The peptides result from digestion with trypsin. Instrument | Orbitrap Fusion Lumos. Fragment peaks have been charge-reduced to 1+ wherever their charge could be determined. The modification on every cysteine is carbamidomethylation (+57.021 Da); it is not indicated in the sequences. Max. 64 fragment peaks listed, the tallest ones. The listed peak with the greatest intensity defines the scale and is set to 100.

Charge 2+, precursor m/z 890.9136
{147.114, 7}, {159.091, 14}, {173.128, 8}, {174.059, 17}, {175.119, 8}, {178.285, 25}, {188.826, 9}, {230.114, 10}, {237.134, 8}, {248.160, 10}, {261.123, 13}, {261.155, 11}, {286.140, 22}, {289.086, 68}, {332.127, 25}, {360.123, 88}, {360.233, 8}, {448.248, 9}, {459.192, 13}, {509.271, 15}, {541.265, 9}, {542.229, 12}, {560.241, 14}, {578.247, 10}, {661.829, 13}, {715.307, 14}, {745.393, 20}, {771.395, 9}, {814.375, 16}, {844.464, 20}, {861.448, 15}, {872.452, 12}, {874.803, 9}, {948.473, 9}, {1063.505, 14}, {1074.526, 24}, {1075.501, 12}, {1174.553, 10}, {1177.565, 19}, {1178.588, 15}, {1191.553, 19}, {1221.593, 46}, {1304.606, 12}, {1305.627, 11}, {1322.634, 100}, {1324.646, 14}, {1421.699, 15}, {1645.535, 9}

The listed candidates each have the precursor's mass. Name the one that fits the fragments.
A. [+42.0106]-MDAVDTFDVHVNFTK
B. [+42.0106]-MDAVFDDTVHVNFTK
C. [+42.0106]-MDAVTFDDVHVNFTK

C, sequence [+42.0106]-MDAVTFDDVHVNFTK. Matched b and y ions: 12 for A, 12 for B and 15 for C.

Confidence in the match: 99%
Annotated peaks: 147.11 y1 | 174.06 b1 | 237.13 internal VH | 248.16 y2 | 286.14 internal DAV | 289.09 b2 | 332.13 a3 | 360.12 b3 | 459.19 b4 | 509.27 y4 | 542.23 b5-H2O | 560.24 b5 | 578.25 b10-H2O^2+ | 661.83 y11^2+ | 745.39 y6 | 844.46 y7 | 1074.53 y9 | 1221.59 y10 | 1305.63 y11-NH3 | 1322.63 y11 | 1421.70 y12